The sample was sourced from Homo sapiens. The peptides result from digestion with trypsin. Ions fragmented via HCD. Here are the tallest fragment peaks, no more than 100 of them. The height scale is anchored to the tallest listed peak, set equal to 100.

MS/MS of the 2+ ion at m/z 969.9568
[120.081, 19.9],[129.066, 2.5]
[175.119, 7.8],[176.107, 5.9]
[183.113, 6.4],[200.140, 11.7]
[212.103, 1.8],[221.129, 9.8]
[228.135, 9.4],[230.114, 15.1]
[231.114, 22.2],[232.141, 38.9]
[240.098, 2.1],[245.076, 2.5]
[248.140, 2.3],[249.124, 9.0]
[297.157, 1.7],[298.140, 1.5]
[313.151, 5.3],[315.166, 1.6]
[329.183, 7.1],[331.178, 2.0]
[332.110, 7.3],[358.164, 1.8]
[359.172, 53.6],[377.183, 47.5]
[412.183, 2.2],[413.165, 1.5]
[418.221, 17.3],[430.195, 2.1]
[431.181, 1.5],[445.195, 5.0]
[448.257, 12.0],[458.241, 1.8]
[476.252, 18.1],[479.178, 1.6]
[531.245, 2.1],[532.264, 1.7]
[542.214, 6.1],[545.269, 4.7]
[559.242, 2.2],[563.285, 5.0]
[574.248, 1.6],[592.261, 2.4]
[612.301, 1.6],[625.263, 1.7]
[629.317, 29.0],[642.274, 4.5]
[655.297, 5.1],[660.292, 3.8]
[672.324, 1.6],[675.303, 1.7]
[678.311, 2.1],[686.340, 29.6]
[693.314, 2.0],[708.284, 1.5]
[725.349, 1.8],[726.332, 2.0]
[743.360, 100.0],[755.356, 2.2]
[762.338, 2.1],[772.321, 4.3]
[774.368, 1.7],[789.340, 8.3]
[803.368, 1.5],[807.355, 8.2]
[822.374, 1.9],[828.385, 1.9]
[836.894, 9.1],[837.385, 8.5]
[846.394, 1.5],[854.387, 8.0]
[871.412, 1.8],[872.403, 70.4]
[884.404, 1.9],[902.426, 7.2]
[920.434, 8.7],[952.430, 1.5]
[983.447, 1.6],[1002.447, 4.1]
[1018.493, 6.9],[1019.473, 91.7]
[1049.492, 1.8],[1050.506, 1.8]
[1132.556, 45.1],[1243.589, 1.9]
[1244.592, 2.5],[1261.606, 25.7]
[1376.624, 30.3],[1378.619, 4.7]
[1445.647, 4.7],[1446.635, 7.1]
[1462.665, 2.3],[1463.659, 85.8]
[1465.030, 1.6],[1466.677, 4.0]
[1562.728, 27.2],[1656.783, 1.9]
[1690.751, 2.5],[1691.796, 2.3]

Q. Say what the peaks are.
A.
120.08,F immonium
175.12,y1
200.14,int(QV-CO)
212.10,int(PN)
221.13,a2
228.14,int(QV)
230.11,int(TQ)
231.11,b2-H2O
232.14,y2
245.08,int(DE)
249.12,b2
297.16,int(QVS-H2O)
315.17,int(QVS)
329.18,int(TQV)
332.11,int(SDE)
358.16,int(DEL)
359.17,b3-H2O
377.18,b3
418.22,y3
430.20,int(QVSD)
431.18,int(VSDE)
445.20,int(SDEL)
448.26,a4
458.24,b4-H2O
476.25,b4
532.26,y4
545.27,b5-H2O
563.29,b5
629.32,y5
678.31,b6
686.34,y6
726.33,y7-NH3
743.36,y7
789.34,b7-H2O
807.36,b7
836.89,y15-H2O^2
837.39,y15-NH3^2
872.40,y8
902.43,b8-H2O
920.43,b8
1002.45,y9-NH3
1019.47,y9
1049.49,b9-H2O
1132.56,y10
1243.59,y11-H2O
1244.59,y11-H2O iso1
1261.61,y11
1376.62,y12
1445.65,y13-H2O
1446.64,y13-NH3
1463.66,y13
1562.73,y14

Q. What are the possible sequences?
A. FTQVSDELFQ[Deamidated]GGPNWGR
Confidence: 99%
Other possibilities: none in contention

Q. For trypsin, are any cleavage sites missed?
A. There are none.